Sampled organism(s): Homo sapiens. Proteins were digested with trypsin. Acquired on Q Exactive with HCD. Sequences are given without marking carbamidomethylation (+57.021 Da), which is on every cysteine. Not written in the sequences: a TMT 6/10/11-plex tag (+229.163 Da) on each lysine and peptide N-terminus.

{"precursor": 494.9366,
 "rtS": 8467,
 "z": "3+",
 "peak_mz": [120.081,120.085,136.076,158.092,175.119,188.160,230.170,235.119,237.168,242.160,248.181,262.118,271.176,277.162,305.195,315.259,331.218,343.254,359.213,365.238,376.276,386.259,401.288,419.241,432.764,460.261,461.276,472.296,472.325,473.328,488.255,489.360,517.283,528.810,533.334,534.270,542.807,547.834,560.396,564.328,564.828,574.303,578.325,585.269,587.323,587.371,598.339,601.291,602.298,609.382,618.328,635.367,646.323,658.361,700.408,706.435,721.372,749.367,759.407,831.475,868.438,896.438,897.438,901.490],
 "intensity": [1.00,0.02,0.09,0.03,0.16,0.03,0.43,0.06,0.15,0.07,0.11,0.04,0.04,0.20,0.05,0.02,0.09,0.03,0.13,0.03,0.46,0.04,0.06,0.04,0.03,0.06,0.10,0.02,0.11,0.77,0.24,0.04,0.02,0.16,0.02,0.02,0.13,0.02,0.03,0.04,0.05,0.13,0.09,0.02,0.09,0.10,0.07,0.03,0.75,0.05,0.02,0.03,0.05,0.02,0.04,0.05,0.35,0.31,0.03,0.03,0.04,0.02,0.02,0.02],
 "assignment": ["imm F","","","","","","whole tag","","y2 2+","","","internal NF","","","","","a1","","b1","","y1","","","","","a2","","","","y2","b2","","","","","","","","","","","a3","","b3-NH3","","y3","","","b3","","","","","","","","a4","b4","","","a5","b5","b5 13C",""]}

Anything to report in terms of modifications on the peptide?
None to report.

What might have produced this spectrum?
* EENFFNPK - very high
Likely interfering peptide: GTEELYAIK, charge 3, m/z 494.62; its peaks: y2 489.360; b3 517.283; y3 560.396; b4 646.323; b5 759.407